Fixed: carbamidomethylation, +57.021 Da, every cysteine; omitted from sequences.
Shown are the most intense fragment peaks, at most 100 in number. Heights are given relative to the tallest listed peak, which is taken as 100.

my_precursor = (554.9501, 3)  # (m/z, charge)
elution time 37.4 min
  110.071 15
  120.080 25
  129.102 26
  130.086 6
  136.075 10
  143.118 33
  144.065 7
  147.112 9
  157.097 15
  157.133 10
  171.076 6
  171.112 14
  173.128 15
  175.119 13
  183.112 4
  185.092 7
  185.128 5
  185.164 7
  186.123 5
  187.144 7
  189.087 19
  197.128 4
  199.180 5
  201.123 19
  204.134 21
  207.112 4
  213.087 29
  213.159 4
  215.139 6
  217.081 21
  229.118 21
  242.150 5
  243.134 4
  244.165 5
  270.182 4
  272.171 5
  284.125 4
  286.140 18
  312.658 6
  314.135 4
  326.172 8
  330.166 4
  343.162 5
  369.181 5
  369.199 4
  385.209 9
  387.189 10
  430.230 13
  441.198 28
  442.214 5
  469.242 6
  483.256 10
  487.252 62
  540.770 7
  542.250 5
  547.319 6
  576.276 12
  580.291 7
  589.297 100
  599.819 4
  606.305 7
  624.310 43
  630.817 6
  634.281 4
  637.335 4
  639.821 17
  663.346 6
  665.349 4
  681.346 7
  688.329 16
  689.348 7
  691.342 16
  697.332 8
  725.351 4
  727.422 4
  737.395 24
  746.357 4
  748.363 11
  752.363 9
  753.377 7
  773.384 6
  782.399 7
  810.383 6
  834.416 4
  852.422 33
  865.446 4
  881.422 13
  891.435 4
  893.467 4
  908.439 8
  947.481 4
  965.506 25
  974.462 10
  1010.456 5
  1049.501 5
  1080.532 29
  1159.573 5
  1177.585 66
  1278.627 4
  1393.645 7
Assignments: 589.297: y(11)^2, 1177.585: y(11), 487.252: y(5), 624.310: y(6), 143.118: internal-GI-CO, 852.422: y(8), 1080.532: y(10), 213.087: internal-PD, 441.198: internal-PDID, 129.102: a(2), 965.506: y(9), 737.395: y(7), 204.134: y(2), 229.118: internal-ID, 217.081: internal-DT, 189.087: internal-DT-CO, 201.123: internal-ID-CO, 286.140: internal-GID, 639.821: y(12)^2, 688.329: y(13)-H2O^2, 691.342: internal-PDIDIH, 157.097: b(2), 110.071: imm. H, 171.112: internal-GI, 430.230: y(4), 387.189: internal-GIDT, 483.256: y(9)^2, 147.112: y(1), 385.209: b(4), 697.332: y(13)^2, 326.172: internal-PDI, 908.439: b(9)-H2O, 540.770: y(10)^2, 606.305: y(6)-H2O, 580.291: y(11)-H2O^2, 185.092: internal-PD-CO, 312.658: y(6)^2, 130.086: y(1)-NH3, 630.817: y(12)-H2O^2, 773.384: y(15)-H2O^2, 469.242: y(5)-H2O, 186.123: y(2)-H2O, 1159.573: y(11)-H2O, 369.199: y(7)^2, 1278.627: y(12), 330.166: internal-IDT, 270.182: b(3), 834.416: y(8)-H2O, 284.125: internal-GPE, 314.135: internal-DTP
Proposed sequence: VGIDTPDIDIHGPEGK [0.99]
Mods: none; Calculated monoisotopic mass: 1661.8261 Da; Precursor error: +1.4 ppm; Source protein: Neuroblast differentiation-associated protein AHNAK (AHNAK, Q09666); Stretches of unproven order: V1-G2, P13-E14

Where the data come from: The biological material was derived from Homo sapiens. Sample conditions: strain: HEK293T; material: cells; genotype: overexpression of Flag-tagged Amuc_2172; treatment: bait: Flag-Amuc_2172; extract: anti-Flag immunoprecipitation. Digestion: trypsin. Fragment spectra were generated by HCD and measured on Orbitrap Fusion Lumos.